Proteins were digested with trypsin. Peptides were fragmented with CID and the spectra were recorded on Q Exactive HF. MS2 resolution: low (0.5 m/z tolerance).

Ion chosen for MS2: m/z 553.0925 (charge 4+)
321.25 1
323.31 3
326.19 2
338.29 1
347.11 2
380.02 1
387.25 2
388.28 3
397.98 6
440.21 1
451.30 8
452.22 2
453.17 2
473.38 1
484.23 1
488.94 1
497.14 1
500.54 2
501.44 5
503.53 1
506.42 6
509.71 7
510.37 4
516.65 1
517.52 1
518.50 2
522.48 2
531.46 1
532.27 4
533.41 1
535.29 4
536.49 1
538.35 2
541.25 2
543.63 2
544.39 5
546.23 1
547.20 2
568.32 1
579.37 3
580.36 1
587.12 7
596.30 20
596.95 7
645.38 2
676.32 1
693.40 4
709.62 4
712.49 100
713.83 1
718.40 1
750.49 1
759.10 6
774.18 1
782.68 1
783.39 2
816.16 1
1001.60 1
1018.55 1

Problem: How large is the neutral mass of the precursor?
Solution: From (m/z − 1.00728) × 4 we get 2208.341 Da.

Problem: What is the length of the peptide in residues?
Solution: Residues: 11.

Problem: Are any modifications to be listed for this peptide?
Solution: Modified: yes (a TMTpro tag on the N-terminus, a TMTpro tag on K5 and a TMTpro tag on K11).

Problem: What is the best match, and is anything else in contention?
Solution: [+304.2071]-NILNK[+304.2071]PEVNQK[+304.2071], confident

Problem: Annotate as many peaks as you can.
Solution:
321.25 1 ?
323.31 3 ?
326.19 2 ?
338.29 1 ?
347.11 2 ?
380.02 1 ?
387.25 2 ?
388.28 3 ?
397.98 6 ?
440.21 1 ?
451.30 8 y1
452.22 2 y1 13C
453.17 2 ?
473.38 1 ?
484.23 1 ?
488.94 1 ?
497.14 1 ?
500.54 2 ?
501.44 5 ?
503.53 1 ?
506.42 6 ?
509.71 7 y6++
510.37 4 ?
516.65 1 ?
517.52 1 ?
518.50 2 ?
522.48 2 ?
531.46 1 ?
532.27 4 b2
533.41 1 b2 13C
535.29 4 ?
536.49 1 ?
538.35 2 ?
541.25 2 ?
543.63 2 ?
544.39 5 ?
546.23 1 ?
547.20 2 ?
568.32 1 ?
579.37 3 y2
580.36 1 y2 13C
587.12 7 ?
596.30 20 b5++
596.95 7 ?
645.38 2 ?
676.32 1 ?
693.40 4 y3
709.62 4 b7++
712.49 100 ?
713.83 1 ?
718.40 1 ?
750.49 1 ?
759.10 6 b8++
774.18 1 ?
782.68 1 ?
783.39 2 ?
816.16 1 ?
1001.60 1 ?
1018.55 1 ?

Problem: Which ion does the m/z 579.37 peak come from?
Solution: That's y2 at m/z 579.37, in other words the last 2 residues (QK), charge 1+.

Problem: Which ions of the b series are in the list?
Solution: b2, b5, b7 and b8.